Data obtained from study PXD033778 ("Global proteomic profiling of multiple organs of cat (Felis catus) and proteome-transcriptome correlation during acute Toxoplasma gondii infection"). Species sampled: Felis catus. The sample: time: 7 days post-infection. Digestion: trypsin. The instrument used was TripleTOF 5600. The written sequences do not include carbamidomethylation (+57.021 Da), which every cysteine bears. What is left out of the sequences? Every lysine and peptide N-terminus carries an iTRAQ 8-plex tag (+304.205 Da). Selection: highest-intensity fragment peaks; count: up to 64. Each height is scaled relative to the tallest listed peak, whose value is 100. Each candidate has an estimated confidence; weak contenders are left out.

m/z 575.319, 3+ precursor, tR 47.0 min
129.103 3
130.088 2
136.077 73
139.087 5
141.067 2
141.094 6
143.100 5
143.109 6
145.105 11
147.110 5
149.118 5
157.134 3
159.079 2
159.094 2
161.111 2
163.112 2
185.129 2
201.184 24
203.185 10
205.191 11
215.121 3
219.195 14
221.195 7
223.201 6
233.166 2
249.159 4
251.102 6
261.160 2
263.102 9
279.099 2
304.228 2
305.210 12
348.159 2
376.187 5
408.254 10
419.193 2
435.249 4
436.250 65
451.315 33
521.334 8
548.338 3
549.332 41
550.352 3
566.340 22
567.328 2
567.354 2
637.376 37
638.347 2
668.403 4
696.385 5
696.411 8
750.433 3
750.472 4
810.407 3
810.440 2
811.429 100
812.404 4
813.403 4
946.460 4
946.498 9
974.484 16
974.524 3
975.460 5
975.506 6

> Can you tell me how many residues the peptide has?
9 residues in total.

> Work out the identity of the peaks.
136.08 (imm Y), 261.16 (internal LF), 263.10 (internal FD), 305.21 (cleaved tag), 408.25 (a1), 436.25 (b1), 451.32 (y1), 521.33 (a2), 548.34 (y2-H2O), 549.33 (b2), 566.34 (y2), 637.38 (y3), 668.40 (a3), 811.43 (b4), 946.50 (a5), 974.48 (b5)

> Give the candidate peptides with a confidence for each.
MLFDYLADK - 99%

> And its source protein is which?
Eukaryotic translation initiation factor 3 subunit E (EIF3E, A0ABI7WE45), residues 140 to 148.

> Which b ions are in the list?
b1, b2, b4 and b5.